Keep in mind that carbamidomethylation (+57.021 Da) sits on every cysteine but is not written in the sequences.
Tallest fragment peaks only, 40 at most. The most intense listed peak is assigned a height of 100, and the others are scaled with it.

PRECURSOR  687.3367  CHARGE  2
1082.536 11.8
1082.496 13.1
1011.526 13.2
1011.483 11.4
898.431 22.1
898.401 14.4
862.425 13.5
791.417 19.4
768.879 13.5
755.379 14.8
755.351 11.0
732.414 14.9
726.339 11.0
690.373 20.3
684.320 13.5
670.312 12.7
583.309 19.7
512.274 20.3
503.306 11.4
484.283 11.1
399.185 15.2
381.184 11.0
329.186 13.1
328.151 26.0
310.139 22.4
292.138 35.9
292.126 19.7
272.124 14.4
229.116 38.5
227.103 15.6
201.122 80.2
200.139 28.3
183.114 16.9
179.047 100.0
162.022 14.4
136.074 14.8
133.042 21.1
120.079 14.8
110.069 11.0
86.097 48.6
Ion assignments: 86.097 [L/I immonium]; 133.042 [C(cam) immonium]; 179.047 [y1]; 201.122 [a2]; 229.116 [b2]; 272.124 [internal VGD]; 292.138 [y2]; 399.185 [internal PETA]; 726.339 [b7]; 898.401 [b9]; 1011.483 [b10]; 1082.536 [b11]
Best match: DIVGDPETALALC, 99%
PTMs: only the fixed ones
Error: +3.2 ppm
Matched intensity: 47%
Protein match: Isoform 2C2A of Collagen alpha-2(VI) chain (COL6A2, P12110-2)
Position in protein: 906-918
Species: Homo sapiens
Precursor neutral mass: 1372.659 Da
Residues the ladder does not order: D1-I2, V3-E7, T8-A9

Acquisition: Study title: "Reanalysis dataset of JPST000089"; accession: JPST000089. Species of origin: Homo sapiens. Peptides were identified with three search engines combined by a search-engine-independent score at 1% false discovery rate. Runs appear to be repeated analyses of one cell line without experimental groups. Sample details: strain: TIG-120; material: dermal fibroblast cells. Digestion of the proteins employed trypsin. Which instrument? TripleTOF 5600.